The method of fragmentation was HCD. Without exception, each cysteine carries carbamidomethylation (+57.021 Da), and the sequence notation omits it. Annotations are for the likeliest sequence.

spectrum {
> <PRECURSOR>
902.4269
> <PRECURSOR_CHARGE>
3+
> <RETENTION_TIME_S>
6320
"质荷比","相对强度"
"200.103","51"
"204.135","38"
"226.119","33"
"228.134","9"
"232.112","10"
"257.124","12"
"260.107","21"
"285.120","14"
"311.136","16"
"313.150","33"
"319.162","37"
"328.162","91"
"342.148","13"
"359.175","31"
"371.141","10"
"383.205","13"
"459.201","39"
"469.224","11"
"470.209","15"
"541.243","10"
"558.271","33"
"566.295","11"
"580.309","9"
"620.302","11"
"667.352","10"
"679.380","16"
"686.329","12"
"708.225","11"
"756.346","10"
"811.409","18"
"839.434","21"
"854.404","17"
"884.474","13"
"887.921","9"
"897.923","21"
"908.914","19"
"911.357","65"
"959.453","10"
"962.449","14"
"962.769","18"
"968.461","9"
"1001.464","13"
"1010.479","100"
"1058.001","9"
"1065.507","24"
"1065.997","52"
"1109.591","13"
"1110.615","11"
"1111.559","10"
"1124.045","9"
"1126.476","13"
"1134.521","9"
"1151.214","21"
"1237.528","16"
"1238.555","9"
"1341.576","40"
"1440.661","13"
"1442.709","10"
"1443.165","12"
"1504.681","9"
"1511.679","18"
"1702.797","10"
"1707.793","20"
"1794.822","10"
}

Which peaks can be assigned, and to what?
204.135,y2 +GK
319.162,y3 +N(deam)
911.357,y8
1126.476,y10 +SK
1341.576,y12 +SQ
1511.679,y14 +AV
756.346,y14++
1707.793,y16 +PV
854.404,y16++
1794.822,y17 +S
897.923,y17++
1010.479,y19++ +PQ
1124.045,y21++ +VQ
200.103,b2 +AQ
328.162,b3 +Q
459.201,b4 +M
558.271,b5 +V
686.329,b6 +Q
1237.528,y11-NH3
1001.464,y19-H2O++
1065.507,y20-H2O++
1065.997,y20-NH3++
311.136,b3-NH3
541.243,b5-NH3
226.119,int(QP)
228.134,int(VQ)
232.112,int(QM-CO)
257.124,int(QQ)
260.107,int(QM)
313.150,int(PQS)
359.175,int(QMV)
580.309,int(PQSPVA)
708.225,int(PGCYDN(deam))

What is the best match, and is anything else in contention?
AQQMVQPQSPVAVSQSKPGCYDN(deam)GK
Chance of being right: 0.99

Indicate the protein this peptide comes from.
Fibronectin (FN1, P02751), residues 33 to 57.

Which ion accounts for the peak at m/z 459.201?
You are looking at b4 at m/z 459.201, which corresponds to the first 4 residues (AQQM), charge 1+.

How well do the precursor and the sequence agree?
Theoretical m/z = 902.4268, thus error = +0.1 ppm.